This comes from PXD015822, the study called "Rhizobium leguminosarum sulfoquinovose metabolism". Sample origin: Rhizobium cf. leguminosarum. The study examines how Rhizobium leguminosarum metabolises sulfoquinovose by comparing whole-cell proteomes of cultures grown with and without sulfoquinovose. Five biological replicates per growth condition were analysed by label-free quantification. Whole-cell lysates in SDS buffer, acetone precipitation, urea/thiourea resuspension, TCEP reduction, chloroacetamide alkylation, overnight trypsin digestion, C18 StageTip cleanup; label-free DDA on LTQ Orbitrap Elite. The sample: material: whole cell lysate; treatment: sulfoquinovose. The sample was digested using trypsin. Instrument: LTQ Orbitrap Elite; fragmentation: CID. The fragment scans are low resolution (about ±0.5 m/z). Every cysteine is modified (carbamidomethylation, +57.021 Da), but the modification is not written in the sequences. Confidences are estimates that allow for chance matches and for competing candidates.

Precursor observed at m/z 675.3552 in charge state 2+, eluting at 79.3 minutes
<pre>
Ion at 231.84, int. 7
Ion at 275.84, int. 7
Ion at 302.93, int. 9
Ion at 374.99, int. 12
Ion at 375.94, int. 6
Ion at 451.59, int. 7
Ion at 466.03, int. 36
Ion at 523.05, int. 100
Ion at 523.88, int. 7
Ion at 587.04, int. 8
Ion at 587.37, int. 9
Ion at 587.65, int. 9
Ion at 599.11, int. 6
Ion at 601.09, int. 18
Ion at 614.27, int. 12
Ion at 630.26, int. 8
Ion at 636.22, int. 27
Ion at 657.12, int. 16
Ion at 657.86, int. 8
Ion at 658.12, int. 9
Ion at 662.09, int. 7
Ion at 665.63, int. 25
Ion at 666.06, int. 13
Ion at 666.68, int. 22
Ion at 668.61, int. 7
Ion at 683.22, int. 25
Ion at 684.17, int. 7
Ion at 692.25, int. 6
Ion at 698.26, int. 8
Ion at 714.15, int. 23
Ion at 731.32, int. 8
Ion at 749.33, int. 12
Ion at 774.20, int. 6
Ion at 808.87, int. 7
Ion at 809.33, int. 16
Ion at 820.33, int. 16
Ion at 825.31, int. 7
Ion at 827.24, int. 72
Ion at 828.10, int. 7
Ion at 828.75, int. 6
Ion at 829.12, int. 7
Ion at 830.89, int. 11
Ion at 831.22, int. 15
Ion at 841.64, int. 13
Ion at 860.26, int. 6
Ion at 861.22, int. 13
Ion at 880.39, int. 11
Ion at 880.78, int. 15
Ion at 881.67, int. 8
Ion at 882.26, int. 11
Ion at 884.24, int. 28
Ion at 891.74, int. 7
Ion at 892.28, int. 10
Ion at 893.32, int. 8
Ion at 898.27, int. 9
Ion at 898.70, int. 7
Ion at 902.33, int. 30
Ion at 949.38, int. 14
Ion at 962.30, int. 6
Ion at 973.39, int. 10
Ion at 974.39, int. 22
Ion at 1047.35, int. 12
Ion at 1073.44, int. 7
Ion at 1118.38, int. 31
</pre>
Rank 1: SAEIEAILGYAGR
Estimated probability: 99%
Runners-up: none
Mods: none
Chemical formula: C59H96N16O20
Share of listed intensity explained: 50%
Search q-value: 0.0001
Ions assigned: y2 at 231.84, y3 at 302.93, y7++ at 374.99, y4 at 466.03, y5 at 523.05, y5 M+1 at 523.88, b6 at 601.09, y6 at 636.22, prec-H2O++ at 666.06, b7 at 714.15, y7-H2O at 731.32, y7 at 749.33, b8-H2O at 809.33, y8 at 820.33, b8 at 827.24, b8 M+1 at 828.10, b9 at 884.24, y9 at 949.38, b10 at 1047.35, b11 at 1118.38